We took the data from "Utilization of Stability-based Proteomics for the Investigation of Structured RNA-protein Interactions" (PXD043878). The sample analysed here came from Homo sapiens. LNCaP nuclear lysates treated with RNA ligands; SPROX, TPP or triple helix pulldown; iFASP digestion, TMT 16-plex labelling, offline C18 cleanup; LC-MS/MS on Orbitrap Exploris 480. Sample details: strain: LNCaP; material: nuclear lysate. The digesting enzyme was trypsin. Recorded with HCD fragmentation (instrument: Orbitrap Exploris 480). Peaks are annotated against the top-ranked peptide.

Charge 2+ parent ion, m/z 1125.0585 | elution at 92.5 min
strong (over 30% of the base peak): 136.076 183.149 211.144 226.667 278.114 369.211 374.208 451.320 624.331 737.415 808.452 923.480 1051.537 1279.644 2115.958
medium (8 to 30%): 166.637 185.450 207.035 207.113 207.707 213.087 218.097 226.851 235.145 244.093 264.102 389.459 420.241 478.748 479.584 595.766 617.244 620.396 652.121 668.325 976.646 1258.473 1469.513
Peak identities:
mz,ion
264.10,y2 +NM
420.24,b1 +(tmtpro)-D
624.33,b3 +GF
737.42,b4 +L
808.45,b5 +A
923.48,b6 +D
1051.54,b7 +Q
1279.64,b9 +LD
183.15,internal-PI-CO
211.14,internal-PI
213.09,internal-DP
244.09,internal-DQ
278.11,internal-YN
374.21,internal-PIY
136.08,imm. Y
Possible peptides:
* (tmtpro)-DGFLADQLDPIYVAYNM, secure, 99%
Modified residues: a TMTpro tag on the N-terminus | Theoretical neutral mass: 2248.1047 Da | Error: -1.0 ppm | Explained intensity: 62% | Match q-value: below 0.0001 | Precursor neutral mass: 2248.102 Da | Order not fixed by the main ion series: G2-F3, L8-D9, P10-Y15, N16-M17